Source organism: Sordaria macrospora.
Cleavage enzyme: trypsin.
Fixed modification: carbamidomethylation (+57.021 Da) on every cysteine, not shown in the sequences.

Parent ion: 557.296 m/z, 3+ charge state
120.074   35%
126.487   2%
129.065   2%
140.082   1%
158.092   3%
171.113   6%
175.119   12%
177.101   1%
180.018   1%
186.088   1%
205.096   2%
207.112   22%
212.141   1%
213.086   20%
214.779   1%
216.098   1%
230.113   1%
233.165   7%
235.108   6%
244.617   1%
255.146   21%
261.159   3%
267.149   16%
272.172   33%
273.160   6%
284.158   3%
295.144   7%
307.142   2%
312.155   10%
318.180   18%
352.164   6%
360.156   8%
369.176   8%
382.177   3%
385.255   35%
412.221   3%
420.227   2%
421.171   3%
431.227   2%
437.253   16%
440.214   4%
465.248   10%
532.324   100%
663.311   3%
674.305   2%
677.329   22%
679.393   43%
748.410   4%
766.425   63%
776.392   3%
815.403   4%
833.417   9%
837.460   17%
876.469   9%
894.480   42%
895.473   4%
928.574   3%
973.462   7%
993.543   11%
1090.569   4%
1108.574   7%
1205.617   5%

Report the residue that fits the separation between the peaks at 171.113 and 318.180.
Gap: 147.067 | Match: phenylalanine (F) | Residue mass: 147.068

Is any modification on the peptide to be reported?
No, none to report.

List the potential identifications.
IGFFPDVGASFFLPR [firm]

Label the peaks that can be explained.
ion	m/z
int(GA)	129.07
y1-17	158.09
b2	171.11
y1	175.12
int(GF-28)	177.10
int(GF)	205.10
int(SF-28)	207.11
int(PD)	213.09
int(GAS)	216.10
int(FL-28)	233.17
int(SF)	235.11
y2-17	255.15
int(FL)	261.16
int(FF-28)	267.15
y2	272.17
int(FF)	295.14
int(PDV)	312.16
b3	318.18
int(GFF)	352.16
int(FPD)	360.16
int(PDVG)	369.18
int(SFF)	382.18
y3	385.26
a4	437.25
int(PDVGA)	440.21
b4	465.25
y4	532.32
b6	677.33
y5	679.39
y6-18	748.41
y6	766.43
b7	776.39
b8-18	815.40
b8	833.42
y7	837.46
y8-18	876.47
y8	894.48
y9	993.54
y10-18	1090.57
y10	1108.57
y11	1205.62

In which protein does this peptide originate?
3-hydroxyisobutyryl-CoA hydrolase (SMACR_02624, A0A8S9A3M2), residues 203 to 217.

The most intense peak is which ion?
It is y4 at m/z 532.324: the last 4 residues (FLPR), charge 1+.

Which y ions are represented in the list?
y1, y2, y3, y4, y5, y6, y7, y8, y9, y10 and y11.

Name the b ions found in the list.
b2, b3, b4, b6, b7 and b8.